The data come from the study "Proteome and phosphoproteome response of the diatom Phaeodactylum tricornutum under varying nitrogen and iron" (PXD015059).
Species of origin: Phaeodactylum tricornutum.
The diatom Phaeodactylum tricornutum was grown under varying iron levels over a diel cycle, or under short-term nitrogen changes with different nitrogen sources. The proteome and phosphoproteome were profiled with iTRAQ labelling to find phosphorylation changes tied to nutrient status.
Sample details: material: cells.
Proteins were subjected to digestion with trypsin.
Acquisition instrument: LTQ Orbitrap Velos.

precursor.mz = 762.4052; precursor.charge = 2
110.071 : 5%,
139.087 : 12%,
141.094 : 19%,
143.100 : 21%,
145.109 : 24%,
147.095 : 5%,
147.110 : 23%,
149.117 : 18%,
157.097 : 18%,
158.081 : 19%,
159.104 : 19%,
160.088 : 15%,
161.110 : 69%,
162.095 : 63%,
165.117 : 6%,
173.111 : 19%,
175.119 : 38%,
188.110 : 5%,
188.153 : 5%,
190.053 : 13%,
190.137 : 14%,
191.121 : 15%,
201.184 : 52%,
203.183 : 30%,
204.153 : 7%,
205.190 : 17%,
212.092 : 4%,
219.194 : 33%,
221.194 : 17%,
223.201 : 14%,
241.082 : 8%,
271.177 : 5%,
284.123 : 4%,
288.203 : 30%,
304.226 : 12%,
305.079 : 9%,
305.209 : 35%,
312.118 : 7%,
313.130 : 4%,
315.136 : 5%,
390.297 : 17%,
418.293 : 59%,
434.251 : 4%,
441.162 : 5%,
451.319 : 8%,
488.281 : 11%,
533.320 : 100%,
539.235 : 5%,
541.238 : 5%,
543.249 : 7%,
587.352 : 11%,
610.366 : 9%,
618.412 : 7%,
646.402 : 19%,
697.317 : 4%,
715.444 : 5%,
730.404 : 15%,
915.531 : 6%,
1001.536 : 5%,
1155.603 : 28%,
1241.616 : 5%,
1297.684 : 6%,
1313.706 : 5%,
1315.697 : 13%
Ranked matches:
  (+42.01)-M(+15.99)DAEK(+304.21)VAELR (0.90)
Modifications: acetylation on the N-terminus, oxidation on M1 and an iTRAQ 8-plex tag on K5; Molecular formula: C57[13C]7H110N17[15N]O22S; Error: -0.6 ppm; Matched intensity: 15%; Bond coverage: 6 of 9; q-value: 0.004; Protein match: 40S ribosomal protein S15 (PTTT1_LOCUS54306, A0A8J9TPD4); Position in protein: 1-10; Taxon: Phaeodactylum tricornutum; Precursor neutral mass: 1522.796 Da; Order taken from the database: A3-K5, A7-E8
Fragment ions:
175.119 → y1
190.053 → b1
241.082 → b2-CH4SO
271.177 → y2-NH3
288.203 → y2
305.079 → b2
312.118 → b3-CH4SO
441.162 → b4-CH4SO
488.281 → y4
587.352 → y5
610.366 → y8^2+
730.404 → prec-CH4SO^2+